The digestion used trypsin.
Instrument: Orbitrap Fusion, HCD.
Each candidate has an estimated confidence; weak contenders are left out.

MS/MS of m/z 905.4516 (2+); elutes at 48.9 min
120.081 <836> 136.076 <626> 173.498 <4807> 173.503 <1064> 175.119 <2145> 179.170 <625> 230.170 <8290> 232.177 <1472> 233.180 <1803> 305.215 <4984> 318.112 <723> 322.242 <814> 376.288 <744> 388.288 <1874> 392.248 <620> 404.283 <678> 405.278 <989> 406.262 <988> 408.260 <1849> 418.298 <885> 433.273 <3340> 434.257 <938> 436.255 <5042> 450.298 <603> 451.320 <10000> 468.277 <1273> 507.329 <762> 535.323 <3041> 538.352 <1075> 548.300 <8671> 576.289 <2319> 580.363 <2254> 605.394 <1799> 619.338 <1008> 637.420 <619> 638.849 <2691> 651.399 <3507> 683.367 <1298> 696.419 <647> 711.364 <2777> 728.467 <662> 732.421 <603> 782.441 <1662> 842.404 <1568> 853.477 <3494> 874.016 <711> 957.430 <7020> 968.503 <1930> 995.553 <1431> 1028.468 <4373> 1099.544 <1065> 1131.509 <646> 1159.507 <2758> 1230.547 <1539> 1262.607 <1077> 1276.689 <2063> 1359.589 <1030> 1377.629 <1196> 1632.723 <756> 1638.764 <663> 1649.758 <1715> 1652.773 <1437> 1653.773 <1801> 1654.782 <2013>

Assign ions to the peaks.
451.320 y1; 548.300 b2; 957.430 b5; 305.215 whole tag; 1028.468 b6; 651.399 y3; 853.477 y5; 433.273 b1; 711.364 b3; 1159.507 b7; 580.363 y2; 968.503 y6; 782.441 y4; 842.404 b4; 1230.547 b8; 683.367 a3; 1377.629 y9; 1262.607 y8; 1099.544 y7; 1359.589 b9; 405.278 a1; 318.112 int(MDA); 1131.509 a7; 136.076 imm Y

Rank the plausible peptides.
- [TMTpro]-QDYMDAMAEK[TMTpro] 0.99

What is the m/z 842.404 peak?
The signal at m/z 842.404 is annotated b4: the first 4 residues (QDYM), charge 1+.